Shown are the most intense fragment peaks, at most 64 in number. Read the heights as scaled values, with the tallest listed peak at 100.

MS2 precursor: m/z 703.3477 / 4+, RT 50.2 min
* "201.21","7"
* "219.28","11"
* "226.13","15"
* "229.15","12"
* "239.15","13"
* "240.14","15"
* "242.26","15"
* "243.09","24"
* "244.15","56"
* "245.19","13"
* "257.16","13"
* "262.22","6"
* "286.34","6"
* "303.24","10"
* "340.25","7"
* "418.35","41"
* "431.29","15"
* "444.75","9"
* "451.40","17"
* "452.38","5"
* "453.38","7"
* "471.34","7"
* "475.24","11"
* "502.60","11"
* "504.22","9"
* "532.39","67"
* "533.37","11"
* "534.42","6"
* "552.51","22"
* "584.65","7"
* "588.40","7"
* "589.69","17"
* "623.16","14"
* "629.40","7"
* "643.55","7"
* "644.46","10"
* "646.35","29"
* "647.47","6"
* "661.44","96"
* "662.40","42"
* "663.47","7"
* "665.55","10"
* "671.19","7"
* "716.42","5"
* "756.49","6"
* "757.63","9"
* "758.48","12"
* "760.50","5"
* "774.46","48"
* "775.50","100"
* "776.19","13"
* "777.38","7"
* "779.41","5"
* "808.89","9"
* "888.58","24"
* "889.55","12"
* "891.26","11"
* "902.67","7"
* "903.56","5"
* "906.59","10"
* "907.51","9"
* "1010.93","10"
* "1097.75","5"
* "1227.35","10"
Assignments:
- 303.24: y2
- 431.29: y3
- 661.44: y5
- 774.46: y6
- 902.67: y7
- 418.35: b1
- 646.35: b3
- 775.50: b4
- 888.58: b5
- 891.26: b12++
- 756.49: y6-H2O
- 629.40: b3-NH3
- 758.48: b4-NH3
- 532.39: b2 or y4
- 644.46: y10-H2O++ or y5-NH3
- 647.47: b3 isotope
- 662.40: y5 isotope
- 889.55: b5 isotope
- 903.56: y7 isotope
Peptide matches:
1. [iTRAQ8plex]-INNEIDQLM[Oxidation]NQM[Oxidation]QQIETQQR (prob. 99%)
Elemental formula: C107[13C]7H192N35[15N]O42S2
Monoisotopic mass: 2809.3641 Da
Precursor error: -0.9 ppm
Bonds covered: 10 of 19
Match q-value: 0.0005
From protein: Structural maintenance of chromosomes protein 3 (Smc3, P97690)
Residues: 707-726
Neutral mass: 2809.362 Da
Residues the ladder does not order: D6-M12, E16-T17, Q19-R20

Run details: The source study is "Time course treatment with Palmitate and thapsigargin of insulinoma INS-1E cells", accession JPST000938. Origin (species): Rattus rattus. Conditions of this sample: material: INS-1E insulinoma cells; strain: INS-1E. For digestion, trypsin was used. Instrument used: LTQ Orbitrap Velos. Fragmentation used: CID. MS2 resolution: low (0.5 m/z tolerance).